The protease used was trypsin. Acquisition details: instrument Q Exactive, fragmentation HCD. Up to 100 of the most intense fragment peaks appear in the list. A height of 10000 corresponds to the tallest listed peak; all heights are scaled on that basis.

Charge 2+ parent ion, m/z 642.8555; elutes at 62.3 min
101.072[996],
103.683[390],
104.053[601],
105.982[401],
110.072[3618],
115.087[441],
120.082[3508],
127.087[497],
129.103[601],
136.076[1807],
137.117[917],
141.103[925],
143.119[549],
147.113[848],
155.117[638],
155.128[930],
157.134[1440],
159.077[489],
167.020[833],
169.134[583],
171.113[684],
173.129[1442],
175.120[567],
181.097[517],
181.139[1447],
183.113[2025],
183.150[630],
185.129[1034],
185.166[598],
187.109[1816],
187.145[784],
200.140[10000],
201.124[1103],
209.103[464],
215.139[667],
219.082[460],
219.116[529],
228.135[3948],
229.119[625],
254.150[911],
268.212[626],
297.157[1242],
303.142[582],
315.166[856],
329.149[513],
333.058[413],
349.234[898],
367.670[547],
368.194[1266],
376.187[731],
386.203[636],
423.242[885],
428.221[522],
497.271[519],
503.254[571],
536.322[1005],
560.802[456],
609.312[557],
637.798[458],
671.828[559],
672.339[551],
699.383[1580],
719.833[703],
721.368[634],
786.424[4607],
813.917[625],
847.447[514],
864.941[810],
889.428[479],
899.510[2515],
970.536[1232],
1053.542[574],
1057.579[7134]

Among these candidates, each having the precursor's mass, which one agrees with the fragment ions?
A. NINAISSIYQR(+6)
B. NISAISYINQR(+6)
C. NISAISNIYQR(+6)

The answer is B. Matched b and y ions per candidate: 3 for A, 11 for B and 9 for C.

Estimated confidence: confident
Annotation: imm Q = 101.07; imm Y = 136.08; internal-AI-CO = 157.13; internal-SA = 159.08; internal-IS-CO = 173.13; y1 = 181.14; internal-IS-H2O = 183.11; internal-AI = 185.13; a2 = 200.14; internal-IS = 201.12; b2 = 228.14; b3-H2O = 297.16; b3 = 315.17; b4-H2O = 368.19; b4 = 386.20; y3 = 423.24; y4 = 536.32; y5 = 699.38; y6 = 786.42; y7 = 899.51; y8 = 970.54; y9 = 1057.58